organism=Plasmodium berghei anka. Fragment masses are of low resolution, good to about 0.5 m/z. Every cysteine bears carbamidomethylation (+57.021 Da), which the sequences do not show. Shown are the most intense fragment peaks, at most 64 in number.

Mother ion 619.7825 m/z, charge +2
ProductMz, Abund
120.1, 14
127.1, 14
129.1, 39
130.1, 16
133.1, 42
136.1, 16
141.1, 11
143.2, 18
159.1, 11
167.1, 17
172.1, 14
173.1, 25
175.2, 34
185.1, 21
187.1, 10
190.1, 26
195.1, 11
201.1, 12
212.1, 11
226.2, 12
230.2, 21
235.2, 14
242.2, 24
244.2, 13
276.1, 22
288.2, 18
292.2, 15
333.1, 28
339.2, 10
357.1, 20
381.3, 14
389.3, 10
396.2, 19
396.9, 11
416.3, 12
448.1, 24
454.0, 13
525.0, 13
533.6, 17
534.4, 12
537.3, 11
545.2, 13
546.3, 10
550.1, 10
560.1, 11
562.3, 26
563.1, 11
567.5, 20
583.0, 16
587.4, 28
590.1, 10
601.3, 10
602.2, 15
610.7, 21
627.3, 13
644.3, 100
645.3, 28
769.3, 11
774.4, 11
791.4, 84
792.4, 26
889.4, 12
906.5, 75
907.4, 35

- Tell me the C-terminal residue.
  Residue: arginine (R).

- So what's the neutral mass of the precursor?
  1237.550 Da, obtained as 2 × (m/z − 1.00728).

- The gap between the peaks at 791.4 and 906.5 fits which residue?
  Delta = 115.1; match: aspartate (D) (residue mass 115.0).

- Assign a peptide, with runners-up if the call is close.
  DGCDFGGNKLR [99%]

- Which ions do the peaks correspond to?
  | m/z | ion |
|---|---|
| 120.1 | immonium F |
| 173.1 | b2+ |
| 175.2 | y1+ |
| 288.2 | y2+ |
| 333.1 | b3+ |
| 396.2 | y7++ |
| 416.3 | y3+ |
| 448.1 | b4+ |
| 454.0 | y8++ |
| 562.3 | y10++ |
| 587.4 | y5+ |
| 610.7 | precursor-H2O++ |
| 627.3 | y6-NH3+ |
| 644.3 | y6+ |
| 645.3 | y6+ iso1 |
| 791.4 | y7+ |
| 792.4 | y7+ iso1 |
| 889.4 | y8-NH3+ |
| 906.5 | y8+ |
| 907.4 | y8+ iso1 |

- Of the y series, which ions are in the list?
  y1, y2, y3, y5, y6, y7, y8 and y10.

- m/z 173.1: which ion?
  m/z 173.1 is assigned as b2+, that is, the first 2 residues (DG), charge 1+.

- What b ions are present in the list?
  b2, b3 and b4.